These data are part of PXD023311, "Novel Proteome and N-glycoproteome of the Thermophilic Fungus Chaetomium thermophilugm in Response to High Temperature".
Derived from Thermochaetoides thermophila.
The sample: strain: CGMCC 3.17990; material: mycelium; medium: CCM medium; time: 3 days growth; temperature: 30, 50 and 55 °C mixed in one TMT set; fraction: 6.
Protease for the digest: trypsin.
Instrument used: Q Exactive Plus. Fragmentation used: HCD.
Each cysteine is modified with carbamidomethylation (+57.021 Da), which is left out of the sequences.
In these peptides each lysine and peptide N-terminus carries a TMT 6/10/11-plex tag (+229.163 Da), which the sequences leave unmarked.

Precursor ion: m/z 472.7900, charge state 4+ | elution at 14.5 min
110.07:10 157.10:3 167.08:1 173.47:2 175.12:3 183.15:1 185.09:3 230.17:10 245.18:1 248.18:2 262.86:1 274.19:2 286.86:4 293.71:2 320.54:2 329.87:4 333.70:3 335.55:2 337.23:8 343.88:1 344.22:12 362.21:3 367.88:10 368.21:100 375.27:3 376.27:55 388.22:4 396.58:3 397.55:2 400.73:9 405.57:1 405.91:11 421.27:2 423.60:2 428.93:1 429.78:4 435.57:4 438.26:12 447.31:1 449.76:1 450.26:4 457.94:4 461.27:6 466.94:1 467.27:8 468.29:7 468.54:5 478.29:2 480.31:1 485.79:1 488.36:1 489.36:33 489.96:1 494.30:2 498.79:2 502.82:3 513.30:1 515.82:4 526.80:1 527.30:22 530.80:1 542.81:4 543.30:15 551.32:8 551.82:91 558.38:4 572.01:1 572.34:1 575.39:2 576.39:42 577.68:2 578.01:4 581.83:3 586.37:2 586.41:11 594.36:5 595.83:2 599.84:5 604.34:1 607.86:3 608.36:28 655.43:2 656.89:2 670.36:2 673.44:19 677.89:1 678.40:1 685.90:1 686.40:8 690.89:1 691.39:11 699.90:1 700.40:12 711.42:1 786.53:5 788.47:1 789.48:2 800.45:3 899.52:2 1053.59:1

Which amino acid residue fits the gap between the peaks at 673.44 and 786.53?
For a gap of 113.09, the match is leucine or isoleucine (L/I), with residue mass 113.08.

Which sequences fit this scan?
  KRDEDLPSLK, very high, 98%

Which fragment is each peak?
157.10	internal-PS-28
167.08	internal-PS-18
185.09	internal-PS
230.17	whole tag
245.18	y2(2+)
286.86	b3(3+)
329.87	b4(3+)
337.23	y4(2+)
368.21	b5(3+)
376.27	y1
405.91	b6(3+)
421.27	b3-17(2+)
429.78	b3(2+)
438.26	b7(3+)
467.27	b8(3+)
468.29	p-18(4+)
468.54	p-17(4+)
485.79	b4-17(2+)
489.36	y2
494.30	b4(2+)
542.81	b5-18(2+)
543.30	b5-17(2+)
551.82	b5(2+)
558.38	y3-18
576.39	y3
599.84	b6-17(2+)
608.36	b6(2+)
655.43	y4-18
656.89	b7(2+)
673.44	y4
691.39	b8-18(2+)
700.40	b8(2+)
786.53	y5

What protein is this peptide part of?
HMG box domain-containing protein (CTHT_0009550, G0S0C7, Chaetomium thermophilum), residues 153 to 162.

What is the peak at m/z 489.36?
At m/z 489.36 the ion is y2, which denotes the last 2 residues (LK), charge 1+.